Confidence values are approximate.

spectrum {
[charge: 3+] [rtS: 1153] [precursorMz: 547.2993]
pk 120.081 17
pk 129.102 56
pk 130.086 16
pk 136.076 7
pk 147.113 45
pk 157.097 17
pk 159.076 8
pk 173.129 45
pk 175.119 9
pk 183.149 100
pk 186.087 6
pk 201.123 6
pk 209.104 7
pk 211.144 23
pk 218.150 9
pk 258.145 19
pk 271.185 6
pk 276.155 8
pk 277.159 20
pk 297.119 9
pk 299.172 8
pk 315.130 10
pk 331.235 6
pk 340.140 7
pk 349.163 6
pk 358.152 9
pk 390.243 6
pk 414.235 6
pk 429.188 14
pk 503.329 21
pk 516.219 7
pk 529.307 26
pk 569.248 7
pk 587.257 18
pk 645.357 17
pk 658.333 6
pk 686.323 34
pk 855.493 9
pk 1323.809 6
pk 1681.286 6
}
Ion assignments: 129.102 y1-H2O, 130.086 y1-NH3, 136.076 imm(Y), 147.113 y1, 201.123 y2-NH3, 218.150 y2, 258.145 internal SAV, 297.119 internal EGQ-H2O, 299.172 internal GQL, 315.130 internal EGQ, 331.235 y3, 340.140 b3-H2O, 358.152 b3, 429.188 b4, 516.219 b5, 569.248 b6-H2O, 587.257 b6, 645.357 y6, 658.333 a7, 686.323 b7, 855.493 y8
Leading candidate: GYHASAVVPIEGQLAK, near certain, 99%
Mods: none | Monoisotopic mass: 1638.8730 Da | Precursor mass error: +1.9 ppm | Intensity explained: 48%

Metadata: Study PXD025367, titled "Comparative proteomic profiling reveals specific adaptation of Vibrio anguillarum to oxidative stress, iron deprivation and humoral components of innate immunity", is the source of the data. The sample is from Vibrio anguillarum. The protease used was trypsin. Mass spectrometer: Q Exactive. Fragmentation method: HCD.